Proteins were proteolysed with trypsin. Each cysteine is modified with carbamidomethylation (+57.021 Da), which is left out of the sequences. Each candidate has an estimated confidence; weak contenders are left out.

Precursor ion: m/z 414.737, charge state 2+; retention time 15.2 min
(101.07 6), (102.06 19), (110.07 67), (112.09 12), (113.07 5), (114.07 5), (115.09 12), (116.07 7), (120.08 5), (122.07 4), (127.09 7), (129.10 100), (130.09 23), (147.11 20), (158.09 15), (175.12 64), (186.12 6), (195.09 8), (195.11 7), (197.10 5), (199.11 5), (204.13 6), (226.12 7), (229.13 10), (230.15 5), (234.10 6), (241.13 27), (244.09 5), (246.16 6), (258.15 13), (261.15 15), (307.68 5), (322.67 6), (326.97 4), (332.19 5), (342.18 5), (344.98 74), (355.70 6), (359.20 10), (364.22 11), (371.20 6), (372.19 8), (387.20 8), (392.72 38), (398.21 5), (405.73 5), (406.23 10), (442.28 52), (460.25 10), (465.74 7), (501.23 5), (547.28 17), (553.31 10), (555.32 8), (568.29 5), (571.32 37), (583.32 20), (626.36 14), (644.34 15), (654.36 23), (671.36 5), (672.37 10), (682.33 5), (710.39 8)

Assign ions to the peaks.
mz,ion
175.12,y(1)
246.16,y(2)
442.28,y(4)
571.32,y(5)
364.22,y(6)++
258.15,b(2)
387.20,b(3)
583.32,b(5)
654.36,b(6)
158.09,y(1)-NH3
229.13,y(2)-NH3
553.31,y(5)-H2O
710.39,y(6)-NH3
355.70,y(6)-NH3++
241.13,b(2)-NH3
359.20,a(3)
555.32,a(5)
626.36,a(6)
405.73,precursor-H2O++
406.23,precursor-NH3++
102.06,imm E
112.09,imm R-NH3

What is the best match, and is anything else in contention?
* TREPVAR	0.98
Likely co-fragmented peptide: VKNEEPSAQGGK (3+, m/z 415.21): y(1) 147.11, y(2) 204.13, y(3) 261.15, y(5) 460.25, y(6) 547.28, y(7) 644.34